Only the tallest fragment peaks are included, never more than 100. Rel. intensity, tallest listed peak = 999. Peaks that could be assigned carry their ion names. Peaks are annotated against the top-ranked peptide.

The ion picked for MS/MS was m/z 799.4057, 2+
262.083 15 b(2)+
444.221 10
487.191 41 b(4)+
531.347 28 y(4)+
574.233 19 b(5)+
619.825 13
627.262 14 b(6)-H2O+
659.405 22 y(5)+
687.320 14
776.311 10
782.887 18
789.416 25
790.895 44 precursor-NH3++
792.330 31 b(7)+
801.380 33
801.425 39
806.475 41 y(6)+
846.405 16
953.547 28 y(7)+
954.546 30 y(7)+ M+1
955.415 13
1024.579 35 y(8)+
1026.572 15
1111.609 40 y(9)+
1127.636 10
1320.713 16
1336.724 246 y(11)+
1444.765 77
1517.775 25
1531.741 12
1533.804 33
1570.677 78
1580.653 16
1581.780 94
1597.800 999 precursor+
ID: M[Oxidation]NPQSAFFQGK[hydroxyisobutyryl]LK (good, 85%)
Modifications: oxidation on M1 and hydroxyisobutyrylation on K11
Monoisotopic mass: 1596.7970 Da
Precursor mass error: -0.1 ppm
Explained intensity: 74%
Cleavages seen: 7 of 12
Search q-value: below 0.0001
Protein: Sterol carrier protein 2 (Scp2, P32020)
Species: Mus musculus
Neutral mass: 1596.797 Da
Order not shown by the fragments: M1-N2, P3-Q4, G10-K13

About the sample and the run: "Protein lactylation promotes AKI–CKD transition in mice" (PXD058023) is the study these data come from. Source species: Mus musculus. Sample details: material: kidney. Digestion: trypsin. Instrument = timsTOF Pro. Fragment peaks have been charge-reduced to 1+ wherever their charge could be determined.